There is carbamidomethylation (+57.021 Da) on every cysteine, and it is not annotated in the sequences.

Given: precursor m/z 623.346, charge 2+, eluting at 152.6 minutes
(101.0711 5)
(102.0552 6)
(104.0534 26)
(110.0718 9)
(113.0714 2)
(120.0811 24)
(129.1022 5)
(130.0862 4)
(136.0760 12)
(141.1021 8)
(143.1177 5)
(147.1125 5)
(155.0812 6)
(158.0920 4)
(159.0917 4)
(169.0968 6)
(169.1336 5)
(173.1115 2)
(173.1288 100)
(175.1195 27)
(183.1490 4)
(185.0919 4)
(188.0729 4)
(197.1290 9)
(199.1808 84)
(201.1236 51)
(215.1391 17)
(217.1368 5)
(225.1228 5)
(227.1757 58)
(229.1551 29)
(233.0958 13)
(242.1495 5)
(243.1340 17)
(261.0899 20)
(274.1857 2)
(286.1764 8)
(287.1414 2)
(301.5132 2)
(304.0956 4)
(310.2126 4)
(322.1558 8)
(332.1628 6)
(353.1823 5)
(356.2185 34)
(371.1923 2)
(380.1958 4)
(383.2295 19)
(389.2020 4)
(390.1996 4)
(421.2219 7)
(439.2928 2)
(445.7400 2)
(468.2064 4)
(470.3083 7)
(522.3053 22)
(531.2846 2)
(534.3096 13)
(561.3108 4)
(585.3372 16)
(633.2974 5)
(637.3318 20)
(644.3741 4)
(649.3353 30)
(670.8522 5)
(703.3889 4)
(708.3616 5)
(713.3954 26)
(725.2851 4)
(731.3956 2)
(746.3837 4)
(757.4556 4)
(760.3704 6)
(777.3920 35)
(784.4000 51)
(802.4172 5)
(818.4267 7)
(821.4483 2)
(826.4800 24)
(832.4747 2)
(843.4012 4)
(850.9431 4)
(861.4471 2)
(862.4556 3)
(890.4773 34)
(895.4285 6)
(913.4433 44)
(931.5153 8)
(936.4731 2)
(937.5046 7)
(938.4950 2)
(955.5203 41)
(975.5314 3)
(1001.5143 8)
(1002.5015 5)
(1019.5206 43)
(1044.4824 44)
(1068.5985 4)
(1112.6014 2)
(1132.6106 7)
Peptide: LLELQDLVM(ox)R
Conf.: 0.99
Modified residues: oxidation on M9; Formula: C54H96N14O17S; Intensity explained: 44%; Bond coverage: 9 of 9; Species: Gallus gallus; Precursor neutral mass: 1244.677 Da; Order taken from the database: none
Explained peaks:
imm Q 101.0711
imm E 102.0552
imm M 104.0534
y1-NH3 158.0920
y1 175.1195
a2 199.1808
b2 227.1757
y2 322.1558
internal ELQ-H2O 353.1823
b3 356.2185
internal ELQ 371.1923
y6-H2O++ 380.1958
y6++ 389.2020
y3 421.2219
y7++ 445.7400
y4-CH4SO 470.3083
y4 534.3096
y5-CH4SO 585.3372
y5 649.3353
y6-CH4SO 713.3954
y6-NH3 760.3704
y6 777.3920
y7-CH4SO 826.4800
y7 890.4773
y8-CH4SO 955.5203
y8-H2O 1001.5143
y8-NH3 1002.5015
y8 1019.5206
y9 1132.6106

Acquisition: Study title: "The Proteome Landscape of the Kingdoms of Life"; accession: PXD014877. Recorded for this sample: organism: Gallus gallus; fraction: high-pH fraction 7. Enzyme used for proteolysis: trypsin. The mass spectrometer used was Q Exactive, with HCD as the fragmentation method.